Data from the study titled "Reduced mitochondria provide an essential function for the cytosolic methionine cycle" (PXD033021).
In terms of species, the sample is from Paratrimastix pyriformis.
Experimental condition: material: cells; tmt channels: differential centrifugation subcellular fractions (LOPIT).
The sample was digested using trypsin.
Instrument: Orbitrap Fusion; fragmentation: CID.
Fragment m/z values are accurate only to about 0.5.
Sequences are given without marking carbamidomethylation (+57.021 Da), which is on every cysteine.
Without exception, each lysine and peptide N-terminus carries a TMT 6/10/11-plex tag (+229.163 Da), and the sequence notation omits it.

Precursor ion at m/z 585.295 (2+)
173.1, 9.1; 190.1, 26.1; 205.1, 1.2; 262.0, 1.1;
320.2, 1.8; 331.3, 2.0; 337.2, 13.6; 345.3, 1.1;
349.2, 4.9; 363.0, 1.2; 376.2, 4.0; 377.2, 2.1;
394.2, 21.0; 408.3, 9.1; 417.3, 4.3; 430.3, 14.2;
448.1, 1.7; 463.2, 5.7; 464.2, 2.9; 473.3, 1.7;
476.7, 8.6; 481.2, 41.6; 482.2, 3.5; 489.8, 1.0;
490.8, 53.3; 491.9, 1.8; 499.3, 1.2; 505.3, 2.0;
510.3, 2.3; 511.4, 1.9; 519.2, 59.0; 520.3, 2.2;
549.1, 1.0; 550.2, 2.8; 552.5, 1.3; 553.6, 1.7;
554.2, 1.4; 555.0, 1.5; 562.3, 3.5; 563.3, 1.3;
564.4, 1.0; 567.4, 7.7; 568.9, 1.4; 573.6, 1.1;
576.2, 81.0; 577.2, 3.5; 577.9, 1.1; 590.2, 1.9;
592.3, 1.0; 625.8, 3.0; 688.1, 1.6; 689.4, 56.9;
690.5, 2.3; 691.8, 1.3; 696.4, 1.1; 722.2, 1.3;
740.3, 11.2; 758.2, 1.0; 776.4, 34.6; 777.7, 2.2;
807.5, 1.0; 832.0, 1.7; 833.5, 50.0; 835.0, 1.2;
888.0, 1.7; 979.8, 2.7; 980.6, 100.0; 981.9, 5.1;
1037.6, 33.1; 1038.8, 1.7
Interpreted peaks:
190.1 y2
337.2 y3
394.2 y4
481.2 y5
740.3 y7
430.3 b2
689.4 b4
776.4 b5
833.5 b6
980.6 b7
1037.6 b8
173.1 y2-17
376.2 y4-18
463.2 y5-18
576.2 parent-18^2
482.2 y5+i
690.5 b4+i
Potential peptides:
1. TVCVSGFGN (almost certain)
PTMs: only the fixed ones | Monoisotopic mass: 1168.5749 Da | Cleavages seen: 6 of 8 | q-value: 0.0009 | Specificity: one end was not made by the enzyme